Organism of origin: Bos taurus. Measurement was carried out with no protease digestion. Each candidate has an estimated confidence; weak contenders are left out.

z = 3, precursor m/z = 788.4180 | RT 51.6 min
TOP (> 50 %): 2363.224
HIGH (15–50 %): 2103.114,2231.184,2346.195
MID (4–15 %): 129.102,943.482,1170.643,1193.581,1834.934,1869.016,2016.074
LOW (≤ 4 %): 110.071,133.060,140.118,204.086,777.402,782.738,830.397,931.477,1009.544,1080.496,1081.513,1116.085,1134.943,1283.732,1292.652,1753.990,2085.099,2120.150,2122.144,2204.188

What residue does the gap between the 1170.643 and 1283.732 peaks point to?
Taking the difference yields 113.089, in agreement with leucine or isoleucine (L/I), residue mass 113.084.

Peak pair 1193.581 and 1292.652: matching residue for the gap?
The observed gap, 99.071, agrees with the residue mass of valine (V), 99.068.

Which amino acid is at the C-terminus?
N (asparagine).

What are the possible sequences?
EETRQVSLKVISNRLDFSQN
P(correct): 0.99

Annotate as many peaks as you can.
ion	m/z
y1	133.060
y9	1080.496
y10	1193.581
y11	1292.652
b7	830.397
b8	943.482
b10	1170.643
b11	1283.732
b15	1753.990
b16	1869.016
b17	2016.074
b18	2103.114
b19	2231.184
b19 2+	1116.085
b18-H2O	2085.099
p-NH3 3+	782.738
p	2363.224

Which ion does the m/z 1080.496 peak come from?
That peak, m/z 1080.496, is y9: the last 9 residues (SNRLDFSQN), charge 1+.

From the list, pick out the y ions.
y1, y9, y10 and y11.

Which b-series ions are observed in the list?
b7, b8, b10, b11, b15, b16, b17, b18 and b19.